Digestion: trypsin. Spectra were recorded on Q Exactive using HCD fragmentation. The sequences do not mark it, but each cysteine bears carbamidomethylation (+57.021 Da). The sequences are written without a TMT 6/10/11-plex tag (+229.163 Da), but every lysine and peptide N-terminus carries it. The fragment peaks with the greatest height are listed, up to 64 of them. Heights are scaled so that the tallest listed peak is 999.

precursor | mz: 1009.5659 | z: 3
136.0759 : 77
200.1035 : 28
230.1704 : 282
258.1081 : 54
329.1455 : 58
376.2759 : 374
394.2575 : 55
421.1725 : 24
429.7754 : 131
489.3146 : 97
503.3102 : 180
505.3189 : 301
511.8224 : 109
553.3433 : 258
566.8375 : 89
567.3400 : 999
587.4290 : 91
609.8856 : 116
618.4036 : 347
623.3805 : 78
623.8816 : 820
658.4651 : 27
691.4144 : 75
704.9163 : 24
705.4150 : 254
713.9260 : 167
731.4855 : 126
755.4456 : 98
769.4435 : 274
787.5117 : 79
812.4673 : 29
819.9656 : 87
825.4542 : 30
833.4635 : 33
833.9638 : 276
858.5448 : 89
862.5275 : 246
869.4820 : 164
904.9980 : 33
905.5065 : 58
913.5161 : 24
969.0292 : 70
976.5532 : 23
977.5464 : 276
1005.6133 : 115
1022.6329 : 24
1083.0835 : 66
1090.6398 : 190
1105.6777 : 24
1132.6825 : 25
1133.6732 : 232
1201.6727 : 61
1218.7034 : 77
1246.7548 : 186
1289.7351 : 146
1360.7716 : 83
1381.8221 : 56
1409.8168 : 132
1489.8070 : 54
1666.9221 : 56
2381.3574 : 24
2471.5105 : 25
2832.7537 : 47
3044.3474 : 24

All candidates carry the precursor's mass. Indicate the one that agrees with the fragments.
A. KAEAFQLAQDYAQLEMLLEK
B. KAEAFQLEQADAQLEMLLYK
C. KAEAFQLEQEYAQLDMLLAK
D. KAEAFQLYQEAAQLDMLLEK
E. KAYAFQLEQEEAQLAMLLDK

D
Series b and y, matched ions: 18 for A, 13 for B, 13 for C, 32 for D and 10 for E.

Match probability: 99%
Marked peaks: 567.3400 [b6(2+)], 623.8816 [b7(2+)], 376.2759 [y1], 618.4036 [y3], 505.3189 [y2], 230.1704 [intact tag], 833.9638 [b10(2+)], 977.5464 [y6], 769.4435 [b9(2+)], 705.4150 [b8(2+)], 862.5275 [y5], 1133.6732 [b6], 1090.6398 [y7], 1246.7548 [b7], 503.3102 [b5(2+)], 869.4820 [b11(2+)], 1289.7351 [y9], 1409.8168 [b8], 429.7754 [b4(2+)], 731.4855 [y4], 1005.6133 [b5], 587.4290 [b1], 858.5448 [b4], 1360.7716 [y10], 787.5117 [b3], 136.0759 [immonium Y], 1218.7034 [y8], 969.0292 [b13(2+)], 1083.0835 [b15(2+)], 1201.6727 [y8-17], 905.5065 [b12(2+)+i], 329.1455 [internal QEA], 1381.8221 [a8], 1666.9221 [b10], 394.2575 [b3(2+)], 258.1081 [internal QE], 1489.8070 [y11], 904.9980 [b12(2+)], 825.4542 [b10-17(2+)], 200.1035 [internal AQ], 658.4651 [b2], 1105.6777 [a6], 421.1725 [internal YQE]